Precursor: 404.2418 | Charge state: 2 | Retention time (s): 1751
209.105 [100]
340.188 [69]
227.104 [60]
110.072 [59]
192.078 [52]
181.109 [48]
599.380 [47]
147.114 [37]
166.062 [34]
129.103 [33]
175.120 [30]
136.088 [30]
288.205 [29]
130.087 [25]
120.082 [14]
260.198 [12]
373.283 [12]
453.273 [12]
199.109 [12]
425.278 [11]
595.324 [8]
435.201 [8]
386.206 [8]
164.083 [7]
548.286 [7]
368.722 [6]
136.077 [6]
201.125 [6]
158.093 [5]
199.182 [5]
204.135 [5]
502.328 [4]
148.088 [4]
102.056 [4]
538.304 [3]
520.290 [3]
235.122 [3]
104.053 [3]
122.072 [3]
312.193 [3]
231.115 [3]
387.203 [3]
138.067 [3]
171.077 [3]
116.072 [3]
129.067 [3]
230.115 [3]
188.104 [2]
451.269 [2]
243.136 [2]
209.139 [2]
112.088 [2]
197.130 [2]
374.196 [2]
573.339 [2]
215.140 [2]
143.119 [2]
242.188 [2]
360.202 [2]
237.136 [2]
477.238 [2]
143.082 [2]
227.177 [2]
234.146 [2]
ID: AHPELIK (99%)
Elemental formula: C37H62N10O10; Calculated monoisotopic mass: 806.4650 Da; Mass error: +5.0 ppm; Matched intensity: 65%; Neutral mass: 806.469 Da; Residues whose order the peaks leave open: none
What each peak is: {"209.105": "b2", "340.188": "internal-PEL", "227.104": "internal-PE", "110.072": "imm(H)", "181.109": "a2", "599.380": "y5", "147.114": "y1", "129.103": "y1-H2O", "130.087": "y1-NH3", "260.198": "y2", "373.283": "y3", "453.273": "internal-PELI", "199.109": "internal-PE-CO", "435.201": "b4", "548.286": "b5", "368.722": "y6++", "199.182": "internal-LI-CO", "502.328": "y4", "102.056": "imm(E)", "520.290": "a5", "235.122": "internal-HP", "243.136": "internal-EL", "215.140": "internal-EL-CO", "242.188": "y2-H2O", "227.177": "internal-LI"}

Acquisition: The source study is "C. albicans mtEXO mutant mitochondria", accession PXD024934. Taxonomy: Candida albicans. Recorded for this sample: material: isolated mitochondria; extract: FASP trypsin digest. Digest: trypsin. Instrument: LTQ Orbitrap Elite, HCD.